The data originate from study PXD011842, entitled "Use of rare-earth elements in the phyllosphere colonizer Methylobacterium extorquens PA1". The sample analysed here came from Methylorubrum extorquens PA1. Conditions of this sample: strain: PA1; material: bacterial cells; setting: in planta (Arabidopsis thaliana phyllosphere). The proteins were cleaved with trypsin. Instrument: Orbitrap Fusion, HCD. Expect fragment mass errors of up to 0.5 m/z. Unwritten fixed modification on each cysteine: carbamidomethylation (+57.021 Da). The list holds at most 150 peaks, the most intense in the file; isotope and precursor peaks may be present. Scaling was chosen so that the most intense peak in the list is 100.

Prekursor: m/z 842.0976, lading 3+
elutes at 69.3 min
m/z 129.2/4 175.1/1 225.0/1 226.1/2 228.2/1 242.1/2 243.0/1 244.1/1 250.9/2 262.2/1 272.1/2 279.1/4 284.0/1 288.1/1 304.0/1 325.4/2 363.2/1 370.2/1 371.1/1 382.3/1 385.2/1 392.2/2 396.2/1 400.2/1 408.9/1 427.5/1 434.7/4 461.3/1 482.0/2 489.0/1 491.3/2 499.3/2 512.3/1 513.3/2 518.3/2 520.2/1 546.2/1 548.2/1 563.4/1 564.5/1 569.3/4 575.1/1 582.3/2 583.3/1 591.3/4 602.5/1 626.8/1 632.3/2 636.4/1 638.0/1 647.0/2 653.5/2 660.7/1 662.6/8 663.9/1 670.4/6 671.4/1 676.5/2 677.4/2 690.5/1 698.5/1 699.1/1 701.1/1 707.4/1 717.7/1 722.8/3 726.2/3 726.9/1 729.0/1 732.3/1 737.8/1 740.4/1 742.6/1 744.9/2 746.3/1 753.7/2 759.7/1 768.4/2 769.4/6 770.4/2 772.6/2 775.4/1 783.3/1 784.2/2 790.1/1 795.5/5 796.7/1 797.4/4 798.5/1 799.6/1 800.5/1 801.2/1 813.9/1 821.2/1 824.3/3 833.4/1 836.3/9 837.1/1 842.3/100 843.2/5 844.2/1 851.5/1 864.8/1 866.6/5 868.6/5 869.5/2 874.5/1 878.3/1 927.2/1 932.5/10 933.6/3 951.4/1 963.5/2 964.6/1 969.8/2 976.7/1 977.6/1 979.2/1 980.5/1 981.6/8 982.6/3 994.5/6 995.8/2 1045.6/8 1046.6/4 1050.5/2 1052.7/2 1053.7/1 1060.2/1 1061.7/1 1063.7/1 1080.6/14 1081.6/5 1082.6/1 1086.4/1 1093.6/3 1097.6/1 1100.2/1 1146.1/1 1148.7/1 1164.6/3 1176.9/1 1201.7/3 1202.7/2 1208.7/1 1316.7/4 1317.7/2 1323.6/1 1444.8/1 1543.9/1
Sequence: [Gln->pyro-Glu]-QRGQESQALVKDGVLYVTGSYSR
ID confidence: 99%
Modifications: cyclisation to pyroglutamate on the N-terminus; Monoisotopic mass: 2523.2718 Da; Precursor error: -0.3 ppm; Explained intensity: 35%; Cleavages seen: 16 of 22
Identified fragments: 175.1: y1; 262.2: y2; 512.3: y4; 569.3: y5; 670.4: y6; 769.4: y7; 932.5: y8; 1045.6: y9; 1201.7: y11; 1316.7: y12; 1444.8: y13; 722.8: y13++; 1543.9: y14; 772.6: y14++; 582.3: b5; 797.4: b7; 868.6: b8; 434.7: b8++; 981.6: b9; 491.3: b9++; 1080.6: b10; 1208.7: b11; 662.6: b12++; 740.4: b14++; 1050.5: b20++; 653.5: b12-H2O++; 969.8: b18-H2O++; 836.3: p-H2O+++; 583.3: b5 iso1; 671.4: y6 iso1; 770.4: y7 iso1; 798.5: b7 iso1; 869.5: b8 iso1; 933.6: y8 iso1; 982.6: b9 iso1; 1046.6: y9 iso1; 1081.6: b10 iso1; 1202.7: y11 iso1; 1317.7: y12 iso1